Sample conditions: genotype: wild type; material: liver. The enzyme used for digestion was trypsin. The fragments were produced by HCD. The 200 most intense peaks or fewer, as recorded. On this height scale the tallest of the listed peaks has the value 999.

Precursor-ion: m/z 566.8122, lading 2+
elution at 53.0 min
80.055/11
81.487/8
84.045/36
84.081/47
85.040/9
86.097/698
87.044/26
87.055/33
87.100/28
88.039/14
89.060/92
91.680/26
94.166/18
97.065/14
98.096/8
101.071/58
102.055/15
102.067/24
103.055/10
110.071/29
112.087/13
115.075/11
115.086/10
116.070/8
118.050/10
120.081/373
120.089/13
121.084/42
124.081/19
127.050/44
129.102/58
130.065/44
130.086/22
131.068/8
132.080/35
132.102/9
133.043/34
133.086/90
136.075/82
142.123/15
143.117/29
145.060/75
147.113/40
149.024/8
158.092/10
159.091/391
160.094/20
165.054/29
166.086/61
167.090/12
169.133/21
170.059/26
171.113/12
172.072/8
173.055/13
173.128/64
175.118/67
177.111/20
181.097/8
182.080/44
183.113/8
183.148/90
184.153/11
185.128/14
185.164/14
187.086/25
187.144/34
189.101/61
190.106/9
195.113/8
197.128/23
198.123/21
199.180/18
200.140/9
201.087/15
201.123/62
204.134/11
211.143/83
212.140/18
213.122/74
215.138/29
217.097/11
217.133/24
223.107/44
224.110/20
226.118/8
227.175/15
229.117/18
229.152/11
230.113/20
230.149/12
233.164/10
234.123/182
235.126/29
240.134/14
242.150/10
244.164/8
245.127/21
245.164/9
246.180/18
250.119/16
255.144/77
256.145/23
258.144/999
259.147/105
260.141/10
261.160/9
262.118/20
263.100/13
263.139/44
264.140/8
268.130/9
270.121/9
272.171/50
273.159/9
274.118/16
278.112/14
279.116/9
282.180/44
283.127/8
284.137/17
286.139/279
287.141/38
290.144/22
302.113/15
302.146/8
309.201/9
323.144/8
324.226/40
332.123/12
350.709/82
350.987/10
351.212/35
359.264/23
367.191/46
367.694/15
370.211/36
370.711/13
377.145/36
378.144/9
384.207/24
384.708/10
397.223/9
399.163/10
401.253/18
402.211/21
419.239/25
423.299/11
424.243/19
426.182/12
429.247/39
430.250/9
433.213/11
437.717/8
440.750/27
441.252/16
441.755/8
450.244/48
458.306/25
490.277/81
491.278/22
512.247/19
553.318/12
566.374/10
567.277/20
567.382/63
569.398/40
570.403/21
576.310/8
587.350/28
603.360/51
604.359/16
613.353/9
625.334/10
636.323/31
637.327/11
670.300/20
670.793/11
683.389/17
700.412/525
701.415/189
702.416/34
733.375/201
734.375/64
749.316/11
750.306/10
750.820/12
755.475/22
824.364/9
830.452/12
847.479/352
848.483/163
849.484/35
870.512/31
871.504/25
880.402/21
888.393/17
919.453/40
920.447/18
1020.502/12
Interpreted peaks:
- 175.118: y1
- 272.171: y2
- 419.239: y3
- 490.277: y4
- 603.360: y5
- 700.412: y6
- 350.709: y6^2
- 847.479: y7
- 424.243: y7^2
- 173.055: b1
- 286.139: b2
- 158.092: y1-NH3
- 255.144: y2-NH3
- 402.211: y3-NH3
- 683.389: y6-NH3
- 830.452: y7-NH3
- 268.130: b2-H2O
- 512.247: b4-H2O
- 625.334: b5-H2O
- 145.060: a1
- 258.144: a2
- 183.148: int. PI-CO
- 185.128: int. IA
- 211.143: int. PI
- 217.133: int. FP-CO
- 233.164: int. IF-CO
- 245.127: int. FP
- 261.160: int. IF
- 282.180: int. PIA
- 429.247: int. FPIA
- 86.097: imm L/I
- 88.039: imm D
- 112.087: imm R-NH3
- 120.081: imm F
- 87.100: imm L/I+i
- 121.084: imm F+i
- 184.153: int. PI-CO+i
- 256.145: y2-NH3+i
- 259.147: a2+i
- 287.141: b2+i
- 351.212: y6^2+i
- 430.250: int. FPIA+i
- 491.278: y4+i
- 604.359: y5+i
- 701.415: y6+i
- 702.416: y6+2i
- 848.483: y7+i
- 849.484: y7+2i
Peptide call: [Carbamidomethyl]-DIFPIAFPR (55%) or D[Carbamidomethyl]IFPIAFPR (5%)
Same sequence; the site is what is uncertain.
Neutral mass: 1131.610 Da